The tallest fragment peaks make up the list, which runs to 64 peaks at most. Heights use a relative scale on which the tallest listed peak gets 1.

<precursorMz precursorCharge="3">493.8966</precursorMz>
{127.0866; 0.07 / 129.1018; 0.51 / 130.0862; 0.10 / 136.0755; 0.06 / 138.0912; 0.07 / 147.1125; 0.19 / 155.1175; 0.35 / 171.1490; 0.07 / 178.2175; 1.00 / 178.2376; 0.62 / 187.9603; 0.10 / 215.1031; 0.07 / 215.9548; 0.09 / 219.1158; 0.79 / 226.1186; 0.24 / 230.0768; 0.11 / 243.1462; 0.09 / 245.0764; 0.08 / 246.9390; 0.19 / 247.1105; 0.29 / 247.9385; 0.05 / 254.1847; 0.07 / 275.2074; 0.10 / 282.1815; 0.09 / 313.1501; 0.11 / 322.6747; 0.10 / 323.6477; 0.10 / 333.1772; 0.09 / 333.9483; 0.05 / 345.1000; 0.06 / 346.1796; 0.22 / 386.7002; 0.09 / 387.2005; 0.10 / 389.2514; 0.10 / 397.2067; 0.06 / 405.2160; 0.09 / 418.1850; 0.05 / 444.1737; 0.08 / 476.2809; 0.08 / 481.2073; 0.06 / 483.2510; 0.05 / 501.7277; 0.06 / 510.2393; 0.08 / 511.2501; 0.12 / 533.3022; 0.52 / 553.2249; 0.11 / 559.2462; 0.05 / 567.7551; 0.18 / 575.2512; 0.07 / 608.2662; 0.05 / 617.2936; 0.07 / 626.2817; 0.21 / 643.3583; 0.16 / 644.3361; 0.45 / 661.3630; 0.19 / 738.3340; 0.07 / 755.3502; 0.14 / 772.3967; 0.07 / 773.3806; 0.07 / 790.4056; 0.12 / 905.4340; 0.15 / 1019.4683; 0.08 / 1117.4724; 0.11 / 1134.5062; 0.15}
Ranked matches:
1) M[Oxidation]VVDNDEQGSNKK | 0.99
Modified residues: oxidation on M1
Error: +0.6 ppm
Matched intensity: 61%
Backbone bonds with an ion: 11 of 12
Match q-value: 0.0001
Neutral mass: 1478.668 Da
Order not fixed by the main ion series: M1-V2
Identified fragments: 147.1125 -> y1, 275.2074 -> y2, 389.2514 -> y3, 476.2809 -> y4, 533.3022 -> y5, 661.3630 -> y6, 790.4056 -> y7, 905.4340 -> y8, 1019.4683 -> y9, 510.2393 -> y9++, 1134.5062 -> y10, 567.7551 -> y10++, 617.2936 -> y11++, 247.1105 -> b2, 346.1796 -> b3, 575.2512 -> b5, 129.1018 -> y1-H2O, 130.0862 -> y1-NH3, 643.3583 -> y6-H2O, 644.3361 -> y6-NH3, 322.6747 -> y6-NH3++, 772.3967 -> y7-H2O, 773.3806 -> y7-NH3, 386.7002 -> y7-H2O++, 387.2005 -> y7-NH3++, 501.7277 -> y9-NH3++, 1117.4724 -> y10-NH3, 559.2462 -> y10-NH3++, 282.1815 -> b3-CH4SO, 397.2067 -> b4-CH4SO, 511.2501 -> b5-CH4SO, 626.2817 -> b6-CH4SO, 219.1158 -> a2, 215.1031 -> internal VD, 230.0768 -> internal DN, 243.1462 -> internal NK, 245.0764 -> internal DE, 444.1737 -> internal VDND

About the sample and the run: Species sampled: Arabidopsis thaliana. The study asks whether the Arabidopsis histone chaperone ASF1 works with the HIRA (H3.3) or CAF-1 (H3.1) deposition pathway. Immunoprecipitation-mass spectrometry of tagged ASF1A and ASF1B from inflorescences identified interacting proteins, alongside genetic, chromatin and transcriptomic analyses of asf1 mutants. Recorded for this sample: strain: Col-0; method: IP-MS, 140 min gradient, Orbitrap. The digestion used trypsin. Fragmented using HCD.